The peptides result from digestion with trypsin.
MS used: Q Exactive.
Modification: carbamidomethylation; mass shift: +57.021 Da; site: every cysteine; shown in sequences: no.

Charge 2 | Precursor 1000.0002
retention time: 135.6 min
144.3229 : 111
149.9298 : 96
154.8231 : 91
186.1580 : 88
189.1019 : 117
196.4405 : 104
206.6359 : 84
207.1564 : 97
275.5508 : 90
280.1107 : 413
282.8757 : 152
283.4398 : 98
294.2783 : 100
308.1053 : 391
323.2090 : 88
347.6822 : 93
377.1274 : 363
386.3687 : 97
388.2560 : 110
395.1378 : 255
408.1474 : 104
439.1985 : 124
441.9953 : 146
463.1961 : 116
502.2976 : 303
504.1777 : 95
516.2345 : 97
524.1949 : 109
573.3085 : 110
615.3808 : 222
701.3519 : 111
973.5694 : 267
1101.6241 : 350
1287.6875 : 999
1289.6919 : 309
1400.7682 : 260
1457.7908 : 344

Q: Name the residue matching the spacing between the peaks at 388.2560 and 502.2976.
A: The gap equals 114.0416 and corresponds to asparagine (N), which has a residue mass of 114.0429.

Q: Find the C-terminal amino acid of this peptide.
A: Residue: lysine (K).

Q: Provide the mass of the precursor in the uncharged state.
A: Subtract 1.00728 from the m/z and multiply the result by 2: 1997.986 Da.

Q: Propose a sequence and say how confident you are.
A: CFSFGIGEGASSALINGLAK - 99%

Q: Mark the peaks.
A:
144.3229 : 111 none
149.9298 : 96 none
154.8231 : 91 none
186.1580 : 88 none
189.1019 : 117 none
196.4405 : 104 none
206.6359 : 84 none
207.1564 : 97 none
275.5508 : 90 none
280.1107 : 413 a2
282.8757 : 152 none
283.4398 : 98 none
294.2783 : 100 none
308.1053 : 391 b2
323.2090 : 88 none
347.6822 : 93 none
377.1274 : 363 b3-H2O
386.3687 : 97 none
388.2560 : 110 y4
395.1378 : 255 b3
408.1474 : 104 none
439.1985 : 124 int FSFG
441.9953 : 146 none
463.1961 : 116 none
502.2976 : 303 y5
504.1777 : 95 none
516.2345 : 97 none
524.1949 : 109 b4-H2O
573.3085 : 110 none
615.3808 : 222 y6
701.3519 : 111 none
973.5694 : 267 y10
1101.6241 : 350 y12
1287.6875 : 999 y14
1289.6919 : 309 none
1400.7682 : 260 y15
1457.7908 : 344 y16

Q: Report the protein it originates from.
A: VIT domain-containing protein (LOC115566878, A0A671W195), residues 410 to 429; it is shared, with other genes numbering 2.

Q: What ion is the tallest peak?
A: What appears at m/z 1287.6875 is y14, namely the last 14 residues (GEGASSALINGLAK), charge 1+.

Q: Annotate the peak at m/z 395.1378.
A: That peak, m/z 395.1378, is b3: the first 3 residues (CFS), charge 1+.

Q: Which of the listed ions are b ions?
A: b2 and b3.